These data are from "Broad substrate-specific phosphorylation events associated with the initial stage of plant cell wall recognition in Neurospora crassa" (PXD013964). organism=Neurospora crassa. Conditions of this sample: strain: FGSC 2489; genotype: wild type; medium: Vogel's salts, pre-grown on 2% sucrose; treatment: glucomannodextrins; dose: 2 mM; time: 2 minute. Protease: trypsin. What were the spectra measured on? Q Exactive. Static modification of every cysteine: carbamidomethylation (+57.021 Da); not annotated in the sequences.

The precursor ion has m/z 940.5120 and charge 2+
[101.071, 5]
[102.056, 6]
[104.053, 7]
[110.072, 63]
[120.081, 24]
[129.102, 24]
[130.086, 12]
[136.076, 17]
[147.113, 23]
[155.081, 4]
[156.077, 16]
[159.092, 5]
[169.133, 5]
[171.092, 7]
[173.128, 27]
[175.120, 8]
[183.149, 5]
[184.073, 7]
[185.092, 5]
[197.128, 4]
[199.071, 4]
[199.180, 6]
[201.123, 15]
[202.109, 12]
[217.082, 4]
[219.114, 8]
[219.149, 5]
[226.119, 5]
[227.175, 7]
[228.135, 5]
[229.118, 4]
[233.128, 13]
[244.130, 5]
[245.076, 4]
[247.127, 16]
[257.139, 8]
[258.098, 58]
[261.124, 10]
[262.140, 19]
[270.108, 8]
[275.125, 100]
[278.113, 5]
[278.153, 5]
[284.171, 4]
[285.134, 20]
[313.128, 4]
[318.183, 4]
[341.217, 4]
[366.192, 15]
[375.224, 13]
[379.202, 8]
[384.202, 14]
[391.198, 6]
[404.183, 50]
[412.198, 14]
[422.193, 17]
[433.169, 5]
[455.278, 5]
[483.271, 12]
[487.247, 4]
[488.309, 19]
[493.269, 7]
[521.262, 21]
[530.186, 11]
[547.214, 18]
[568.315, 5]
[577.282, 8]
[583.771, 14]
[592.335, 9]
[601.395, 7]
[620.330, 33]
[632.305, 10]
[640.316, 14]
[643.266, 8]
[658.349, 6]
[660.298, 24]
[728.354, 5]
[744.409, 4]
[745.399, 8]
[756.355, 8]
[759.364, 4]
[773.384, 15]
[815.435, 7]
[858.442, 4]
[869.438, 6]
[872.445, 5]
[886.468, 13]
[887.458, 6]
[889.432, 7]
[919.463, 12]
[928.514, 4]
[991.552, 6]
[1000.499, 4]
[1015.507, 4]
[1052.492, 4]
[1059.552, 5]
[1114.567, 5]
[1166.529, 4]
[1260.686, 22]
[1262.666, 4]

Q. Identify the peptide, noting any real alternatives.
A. HHFVVPGDYNLILLDK (secure)

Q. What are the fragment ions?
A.
- 147.113: y1
- 262.140: y2
- 375.224: y3
- 488.309: y4
- 601.395: y5
- 1260.686: y11
- 275.125: b2
- 422.193: b3
- 521.262: b4
- 620.330: b5
- 889.432: b8
- 1052.492: b9
- 1166.529: b10
- 583.771: b10^2
- 640.316: b11^2
- 129.102: y1-H2O
- 130.086: y1-NH3
- 244.130: y2-H2O
- 404.183: b3-H2O
- 858.442: b15-H2O^2
- 247.127: a2
- 493.269: a4
- 592.335: a5
- 155.081: int(PG)
- 169.133: int(VP-CO)
- 197.128: int(VP)
- 199.180: int(LI-CO)
- 201.123: int(LD-CO)
- 227.175: int(LI)
- 228.135: int(NL)
- 229.118: int(LD)
- 257.139: int(HF-CO)
- 270.108: int(PGD)
- 278.113: int(YN)
- 285.134: int(HF)
- 341.217: int(NLI)
- 384.202: int(HFV)
- 391.198: int(YNL)
- 433.169: int(PGDY)
- 483.271: int(HFVV)
- 547.214: int(PGDYN)
- 660.298: int(PGDYNL)
- 110.072: imm. H
- 120.081: imm. F
- 136.076: imm. Y

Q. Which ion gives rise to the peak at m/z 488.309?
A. m/z 488.309 corresponds to y4, i.e. the last 4 residues (LLDK), charge 1+.

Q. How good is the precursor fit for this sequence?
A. m/z (calc) = 940.5069; error = +5.4 ppm.

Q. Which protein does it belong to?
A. Pyruvate decarboxylase (cfp, P33287), residues 26 to 41.